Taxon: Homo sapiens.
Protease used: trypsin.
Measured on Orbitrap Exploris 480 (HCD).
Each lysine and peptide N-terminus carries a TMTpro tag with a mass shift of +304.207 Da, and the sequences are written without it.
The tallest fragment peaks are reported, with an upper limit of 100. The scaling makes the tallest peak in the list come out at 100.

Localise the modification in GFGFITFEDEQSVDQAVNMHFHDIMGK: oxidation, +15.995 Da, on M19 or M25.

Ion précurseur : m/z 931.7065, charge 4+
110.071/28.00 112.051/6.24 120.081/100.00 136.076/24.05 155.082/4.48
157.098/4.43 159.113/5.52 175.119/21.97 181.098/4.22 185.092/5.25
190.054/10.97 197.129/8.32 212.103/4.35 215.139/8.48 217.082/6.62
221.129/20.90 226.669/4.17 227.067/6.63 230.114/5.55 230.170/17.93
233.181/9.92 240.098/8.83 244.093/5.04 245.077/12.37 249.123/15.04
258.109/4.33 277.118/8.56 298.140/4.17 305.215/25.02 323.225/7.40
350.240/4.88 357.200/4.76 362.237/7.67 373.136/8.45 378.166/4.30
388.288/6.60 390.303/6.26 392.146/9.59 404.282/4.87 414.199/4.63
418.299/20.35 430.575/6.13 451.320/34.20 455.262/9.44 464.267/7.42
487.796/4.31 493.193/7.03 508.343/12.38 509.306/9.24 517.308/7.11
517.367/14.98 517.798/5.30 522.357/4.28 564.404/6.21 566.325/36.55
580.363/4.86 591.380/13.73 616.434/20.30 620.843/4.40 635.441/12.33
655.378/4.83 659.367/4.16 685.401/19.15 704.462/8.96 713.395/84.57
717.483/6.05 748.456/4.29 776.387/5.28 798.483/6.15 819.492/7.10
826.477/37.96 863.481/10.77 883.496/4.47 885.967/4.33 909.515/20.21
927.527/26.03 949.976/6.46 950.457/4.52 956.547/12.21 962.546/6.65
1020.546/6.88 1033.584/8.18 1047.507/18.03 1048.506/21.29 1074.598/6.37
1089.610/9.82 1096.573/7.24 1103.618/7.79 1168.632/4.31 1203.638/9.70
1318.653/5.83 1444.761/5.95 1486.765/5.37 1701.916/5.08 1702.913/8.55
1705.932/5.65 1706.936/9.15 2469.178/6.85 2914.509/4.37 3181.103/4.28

Assigned site M25: GFGFITFEDEQSVDQAVNMHFHDIM[Oxidation]GK. Supporting ion data: y3 at 655.378, y5 at 883.496 and y6 at 1020.546. Fit: M25, not M19.

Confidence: high
Peak annotations:
451.320,y1
508.343,y2
655.378,y3
883.496,y5
1020.546,y6
362.237,b1
509.306,b2
566.325,b3
713.395,b4
826.477,b5
927.527,b6
1074.598,b7
1203.638,b8
1318.653,b9
591.380,y3-CH4SO
704.462,y4-CH4SO
819.492,y5-CH4SO
956.547,y6-CH4SO
1103.618,y7-CH4SO
909.515,b6-H2O
685.401,a4
798.483,a5
373.136,internal DEQ
378.166,internal TFE
392.146,internal FED
414.199,internal VDQA
493.193,internal TFED
110.071,imm(H)
120.081,imm(F)
305.215,whole tag